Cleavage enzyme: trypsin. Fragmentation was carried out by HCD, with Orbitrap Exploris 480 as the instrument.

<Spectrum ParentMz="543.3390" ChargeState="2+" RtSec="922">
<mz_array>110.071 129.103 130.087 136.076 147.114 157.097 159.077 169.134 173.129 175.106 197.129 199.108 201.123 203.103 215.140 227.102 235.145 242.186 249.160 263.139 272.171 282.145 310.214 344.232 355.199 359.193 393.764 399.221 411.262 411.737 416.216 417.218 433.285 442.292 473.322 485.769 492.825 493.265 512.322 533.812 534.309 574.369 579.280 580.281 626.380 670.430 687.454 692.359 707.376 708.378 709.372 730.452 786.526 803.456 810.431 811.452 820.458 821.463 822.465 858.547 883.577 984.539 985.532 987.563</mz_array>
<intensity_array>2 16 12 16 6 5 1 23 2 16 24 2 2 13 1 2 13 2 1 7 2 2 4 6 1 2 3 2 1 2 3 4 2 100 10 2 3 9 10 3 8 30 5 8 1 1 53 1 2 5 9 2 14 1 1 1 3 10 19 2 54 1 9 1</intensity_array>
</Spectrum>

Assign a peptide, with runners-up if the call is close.
- TTPVITGLKR (99%)

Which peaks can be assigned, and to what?
internal TG (159.077) | internal PV-CO (169.134) | a2 (175.106) | internal PV (197.129) | internal TP (199.108) | b2 (203.103) | internal IT (215.140) | internal LK (242.186) | b3-H2O (282.145) | internal PVI (310.214) | y6²⁺ (344.232) | y7²⁺ (393.764) | b4 (399.221) | internal TPVI (411.262) | y8-H2O²⁺ (433.285) | y8²⁺ (442.292) | y4 (473.322) | y5 (574.369) | y6-NH3 (670.430) | y6 (687.454) | y7 (786.526) | y8 (883.577)
Likely co-fragmented peptide: VYLKYGPDK [z=2] - y1 (147.114) | b2 (263.139) | y3 (359.193) | y4 (416.216) | y5 (579.280) | y6 (707.376) | y7 (820.458) | b7 (821.463)